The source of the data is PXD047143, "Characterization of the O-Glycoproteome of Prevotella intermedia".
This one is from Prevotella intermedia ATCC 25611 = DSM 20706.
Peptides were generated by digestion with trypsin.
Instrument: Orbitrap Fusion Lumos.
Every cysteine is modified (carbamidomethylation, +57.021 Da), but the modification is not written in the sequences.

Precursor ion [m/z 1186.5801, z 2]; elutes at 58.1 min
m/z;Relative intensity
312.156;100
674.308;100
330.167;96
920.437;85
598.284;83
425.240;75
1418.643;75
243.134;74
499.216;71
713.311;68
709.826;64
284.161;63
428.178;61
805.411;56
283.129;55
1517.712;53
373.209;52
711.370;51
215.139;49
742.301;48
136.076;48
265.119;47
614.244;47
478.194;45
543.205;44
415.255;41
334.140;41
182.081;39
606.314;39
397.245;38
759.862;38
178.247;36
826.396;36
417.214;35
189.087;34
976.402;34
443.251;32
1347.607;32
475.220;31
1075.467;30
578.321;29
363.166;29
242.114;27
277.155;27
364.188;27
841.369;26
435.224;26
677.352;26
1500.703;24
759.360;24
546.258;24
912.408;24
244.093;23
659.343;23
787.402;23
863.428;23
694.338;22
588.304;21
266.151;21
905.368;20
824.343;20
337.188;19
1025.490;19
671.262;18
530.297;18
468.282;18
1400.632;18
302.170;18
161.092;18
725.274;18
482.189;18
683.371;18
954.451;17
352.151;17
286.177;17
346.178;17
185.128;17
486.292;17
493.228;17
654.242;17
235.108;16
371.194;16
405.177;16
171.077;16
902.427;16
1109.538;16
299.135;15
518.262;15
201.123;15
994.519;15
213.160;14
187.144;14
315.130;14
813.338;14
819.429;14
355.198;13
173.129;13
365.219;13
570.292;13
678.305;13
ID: LESIYAQDPSNEAVLSTLASTY, secure
Chemical formula: C104H162N24O39
Cleavages seen: 12 of 21
Cleavage: one end was not made by the enzyme
Order taken from the database: L1-E2, P9-E12, L15-S20
Ions assigned: 136.076 imm Y | 182.081 y1 | 215.139 a2 | 243.134 b2 | 265.119 y2-H2O | 283.129 y2 | 286.177 int(TLA) | 299.135 int(PSN) | 302.170 a3 | 312.156 b3-H2O | 315.130 int(AQD) | 330.167 b3 | 346.178 int(SIY-H2O) | 352.151 y3-H2O | 363.166 int(YAQ) | 364.188 int(SIY) | 373.209 int(STLA) | 415.255 a4 | 425.240 b4-H2O | 428.178 int(QDPS) | 435.224 int(SIYA) | 443.251 b4 | 478.194 int(YAQD) | 493.228 int(ESIY) | 499.216 int(PSNEA) | 578.321 a5 | 588.304 b5-H2O | 598.284 int(PSNEAV) | 606.314 b5 | 659.343 b6-H2O | 677.352 b6 | 787.402 b7-H2O | 805.411 b7 | 902.427 b8-H2O | 920.437 b8 | 1347.607 b12 | 1400.632 b13-H2O | 1418.643 b13 | 1517.712 b14